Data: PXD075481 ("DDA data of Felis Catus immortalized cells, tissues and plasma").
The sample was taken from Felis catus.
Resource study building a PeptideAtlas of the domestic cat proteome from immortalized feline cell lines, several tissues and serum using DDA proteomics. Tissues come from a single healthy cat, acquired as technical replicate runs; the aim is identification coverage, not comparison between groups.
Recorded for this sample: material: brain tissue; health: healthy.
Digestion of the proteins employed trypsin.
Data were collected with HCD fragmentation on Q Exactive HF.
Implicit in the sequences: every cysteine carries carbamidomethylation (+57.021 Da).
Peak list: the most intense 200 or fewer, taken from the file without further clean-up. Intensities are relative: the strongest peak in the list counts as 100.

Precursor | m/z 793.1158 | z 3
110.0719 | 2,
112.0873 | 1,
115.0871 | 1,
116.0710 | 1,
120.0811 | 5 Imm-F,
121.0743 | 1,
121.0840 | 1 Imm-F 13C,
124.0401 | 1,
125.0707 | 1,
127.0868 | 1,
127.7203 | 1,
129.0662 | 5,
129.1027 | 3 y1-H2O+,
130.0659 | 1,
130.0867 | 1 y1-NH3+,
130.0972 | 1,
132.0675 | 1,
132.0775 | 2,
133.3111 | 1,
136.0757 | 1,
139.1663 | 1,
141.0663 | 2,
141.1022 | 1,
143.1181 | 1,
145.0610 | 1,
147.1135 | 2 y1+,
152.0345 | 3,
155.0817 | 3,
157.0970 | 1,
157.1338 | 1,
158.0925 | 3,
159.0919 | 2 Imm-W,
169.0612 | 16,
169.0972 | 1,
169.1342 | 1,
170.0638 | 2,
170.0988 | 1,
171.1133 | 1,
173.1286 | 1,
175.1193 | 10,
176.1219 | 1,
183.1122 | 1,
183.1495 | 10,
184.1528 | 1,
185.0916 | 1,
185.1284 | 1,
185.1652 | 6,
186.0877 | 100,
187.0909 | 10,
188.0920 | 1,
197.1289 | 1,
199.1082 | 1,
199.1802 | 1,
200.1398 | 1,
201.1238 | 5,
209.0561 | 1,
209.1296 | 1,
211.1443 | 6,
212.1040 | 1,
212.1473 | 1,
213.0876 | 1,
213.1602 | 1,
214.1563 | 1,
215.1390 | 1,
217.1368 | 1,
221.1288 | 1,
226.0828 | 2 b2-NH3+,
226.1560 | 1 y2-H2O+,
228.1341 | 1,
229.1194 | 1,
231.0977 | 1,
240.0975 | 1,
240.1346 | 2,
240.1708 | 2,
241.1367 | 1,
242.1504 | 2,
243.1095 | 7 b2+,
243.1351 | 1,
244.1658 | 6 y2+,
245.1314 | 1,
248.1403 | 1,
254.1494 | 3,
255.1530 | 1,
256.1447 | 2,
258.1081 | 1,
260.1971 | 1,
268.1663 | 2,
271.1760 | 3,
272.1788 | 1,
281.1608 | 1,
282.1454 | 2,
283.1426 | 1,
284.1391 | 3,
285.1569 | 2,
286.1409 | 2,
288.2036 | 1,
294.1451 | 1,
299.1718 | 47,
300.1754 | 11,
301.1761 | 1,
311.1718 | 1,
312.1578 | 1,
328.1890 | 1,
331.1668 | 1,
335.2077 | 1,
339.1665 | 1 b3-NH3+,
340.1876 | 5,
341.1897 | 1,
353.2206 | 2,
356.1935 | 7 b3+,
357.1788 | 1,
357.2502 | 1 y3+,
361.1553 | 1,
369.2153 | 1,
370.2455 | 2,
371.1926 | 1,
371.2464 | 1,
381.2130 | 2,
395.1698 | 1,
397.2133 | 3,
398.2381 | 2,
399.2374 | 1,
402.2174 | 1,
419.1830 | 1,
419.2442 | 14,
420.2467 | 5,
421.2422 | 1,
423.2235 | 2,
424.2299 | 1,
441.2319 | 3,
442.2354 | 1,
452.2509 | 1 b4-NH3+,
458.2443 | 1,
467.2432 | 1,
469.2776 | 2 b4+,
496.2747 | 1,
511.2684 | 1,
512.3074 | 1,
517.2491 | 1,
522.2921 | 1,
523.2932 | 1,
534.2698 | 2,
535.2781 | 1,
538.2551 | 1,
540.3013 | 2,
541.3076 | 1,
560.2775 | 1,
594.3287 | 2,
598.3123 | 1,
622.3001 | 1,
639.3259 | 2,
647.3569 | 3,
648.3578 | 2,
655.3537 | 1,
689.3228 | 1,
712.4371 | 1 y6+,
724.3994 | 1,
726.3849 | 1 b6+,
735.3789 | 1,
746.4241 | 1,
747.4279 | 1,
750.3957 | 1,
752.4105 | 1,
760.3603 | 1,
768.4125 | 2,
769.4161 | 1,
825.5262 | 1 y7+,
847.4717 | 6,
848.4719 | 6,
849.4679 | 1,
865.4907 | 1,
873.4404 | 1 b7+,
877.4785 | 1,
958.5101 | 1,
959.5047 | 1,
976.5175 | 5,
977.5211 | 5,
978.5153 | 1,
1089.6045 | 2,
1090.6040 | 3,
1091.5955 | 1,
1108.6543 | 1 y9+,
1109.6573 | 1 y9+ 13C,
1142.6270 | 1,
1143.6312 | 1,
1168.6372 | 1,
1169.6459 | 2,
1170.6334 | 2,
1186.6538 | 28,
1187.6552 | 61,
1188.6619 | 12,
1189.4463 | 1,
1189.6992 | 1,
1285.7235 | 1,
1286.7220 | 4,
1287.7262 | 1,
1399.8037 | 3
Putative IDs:
1. NQLIEQFPGIEPWLNQILPK - 0.90
Formula: C112H173N27O30 | Theoretical neutral mass: 2376.2842 Da | Explained intensity: 8% | Cleavages seen: 11 of 19 | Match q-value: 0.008 | Species: Felis catus | Order not shown by the fragments: N1-Q2, E5-Q6, P8-E11, P12-W13, N15-I17
Likely also present: GQLVPLETVLDMLR, charge 2, m/z 792.44; its peaks: y1+ 175.1193, b2+ 186.0877, y2+ 288.2036, b3+ 299.1718, b4+ 398.2381, y3+ 419.2442, y4+ 534.2698, y5+ 647.3569, y6+ 746.4241, y7+ 847.4717, y8+ 976.5175, y9+ 1089.6045, y10+ 1186.6538, y11+ 1285.7235